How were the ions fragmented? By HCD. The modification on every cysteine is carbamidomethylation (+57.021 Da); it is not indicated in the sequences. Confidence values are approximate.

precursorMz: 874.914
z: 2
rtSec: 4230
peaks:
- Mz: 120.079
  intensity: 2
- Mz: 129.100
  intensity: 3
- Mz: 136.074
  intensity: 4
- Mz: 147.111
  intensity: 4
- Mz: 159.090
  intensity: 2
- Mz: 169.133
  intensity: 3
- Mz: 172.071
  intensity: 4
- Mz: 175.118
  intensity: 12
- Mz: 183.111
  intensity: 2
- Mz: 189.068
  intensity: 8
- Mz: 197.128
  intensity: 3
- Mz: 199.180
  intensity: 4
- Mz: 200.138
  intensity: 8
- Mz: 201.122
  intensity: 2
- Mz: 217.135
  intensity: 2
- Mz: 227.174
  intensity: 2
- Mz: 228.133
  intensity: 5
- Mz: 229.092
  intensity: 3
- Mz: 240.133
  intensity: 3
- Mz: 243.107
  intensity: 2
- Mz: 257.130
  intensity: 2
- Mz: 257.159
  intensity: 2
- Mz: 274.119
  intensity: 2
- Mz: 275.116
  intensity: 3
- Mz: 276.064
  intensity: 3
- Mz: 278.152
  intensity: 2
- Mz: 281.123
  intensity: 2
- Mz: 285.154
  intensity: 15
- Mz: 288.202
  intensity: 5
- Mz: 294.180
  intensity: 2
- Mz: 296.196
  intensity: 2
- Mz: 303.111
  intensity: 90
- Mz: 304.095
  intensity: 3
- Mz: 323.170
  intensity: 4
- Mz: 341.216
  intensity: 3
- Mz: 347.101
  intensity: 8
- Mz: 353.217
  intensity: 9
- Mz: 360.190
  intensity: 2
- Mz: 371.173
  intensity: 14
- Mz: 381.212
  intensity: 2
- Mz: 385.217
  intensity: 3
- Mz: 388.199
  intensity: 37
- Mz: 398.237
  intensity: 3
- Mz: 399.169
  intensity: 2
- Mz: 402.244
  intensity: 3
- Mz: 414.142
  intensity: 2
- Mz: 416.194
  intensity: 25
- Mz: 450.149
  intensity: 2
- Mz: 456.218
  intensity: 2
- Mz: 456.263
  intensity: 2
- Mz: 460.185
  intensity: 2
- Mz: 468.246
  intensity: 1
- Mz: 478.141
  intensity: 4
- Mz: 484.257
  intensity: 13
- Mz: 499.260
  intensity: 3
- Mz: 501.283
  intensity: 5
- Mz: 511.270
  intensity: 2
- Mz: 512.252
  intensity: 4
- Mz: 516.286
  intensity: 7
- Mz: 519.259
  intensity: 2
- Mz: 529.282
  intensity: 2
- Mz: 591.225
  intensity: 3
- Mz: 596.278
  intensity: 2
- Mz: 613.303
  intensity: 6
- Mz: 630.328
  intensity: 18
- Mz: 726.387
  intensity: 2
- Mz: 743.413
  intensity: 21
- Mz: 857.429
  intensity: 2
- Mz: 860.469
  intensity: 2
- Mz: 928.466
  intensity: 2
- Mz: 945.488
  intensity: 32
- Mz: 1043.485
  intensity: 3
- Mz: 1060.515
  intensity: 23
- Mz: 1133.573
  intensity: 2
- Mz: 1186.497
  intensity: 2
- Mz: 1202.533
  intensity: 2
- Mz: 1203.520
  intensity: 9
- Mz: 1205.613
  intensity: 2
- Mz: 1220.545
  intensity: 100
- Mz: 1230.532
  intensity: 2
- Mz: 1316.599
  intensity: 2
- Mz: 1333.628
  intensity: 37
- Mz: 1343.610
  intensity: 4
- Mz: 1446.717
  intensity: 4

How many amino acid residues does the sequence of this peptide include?
The peptide has 15 residues.

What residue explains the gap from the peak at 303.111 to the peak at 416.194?
The observed gap, 113.083, agrees with the residue mass of leucine or isoleucine (L/I), 113.084.

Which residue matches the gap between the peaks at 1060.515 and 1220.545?
The separation is 160.030, consistent with cysteine (C) with carbamidomethylation at residue mass 160.031.

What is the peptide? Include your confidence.
MGNLICDAMINNNLR (high)

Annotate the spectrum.
172.071 -> internal GN | 175.118 -> y1 | 189.068 -> b2 | 199.180 -> internal LI-CO | 200.138 -> internal NL-CO | 227.174 -> internal LI | 228.133 -> internal NL | 229.092 -> internal NN | 274.119 -> internal IC | 275.116 -> a3 | 276.064 -> internal CD | 285.154 -> internal GNL | 288.202 -> y2 | 303.111 -> b3 | 341.216 -> internal NLI | 347.101 -> internal CDA | 385.217 -> y3-NH3 | 388.199 -> a4 | 398.237 -> internal GNLI | 399.169 -> b4-NH3 | 402.244 -> y3 | 416.194 -> b4 | 456.218 -> internal INNN | 460.185 -> internal ICDA | 478.141 -> internal CDAM | 499.260 -> y4-NH3 | 501.283 -> a5 | 511.270 -> b5-H2O | 512.252 -> b5-NH3 | 516.286 -> y4 | 529.282 -> b5 | 613.303 -> y5-NH3 | 630.328 -> y5 | 726.387 -> y6-NH3 | 743.413 -> y6 | 857.429 -> y7-NH3 | 928.466 -> y8-NH3 | 945.488 -> y8 | 1043.485 -> y9-NH3 | 1060.515 -> y9 | 1202.533 -> y10-H2O | 1203.520 -> y10-NH3 | 1220.545 -> y10 | 1316.599 -> y11-NH3 | 1333.628 -> y11 | 1446.717 -> y12

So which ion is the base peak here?
The identity of the m/z 1220.545 peak is y10: the last 10 residues (CDAMINNNLR), charge 1+.

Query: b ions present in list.
b2, b3, b4 and b5.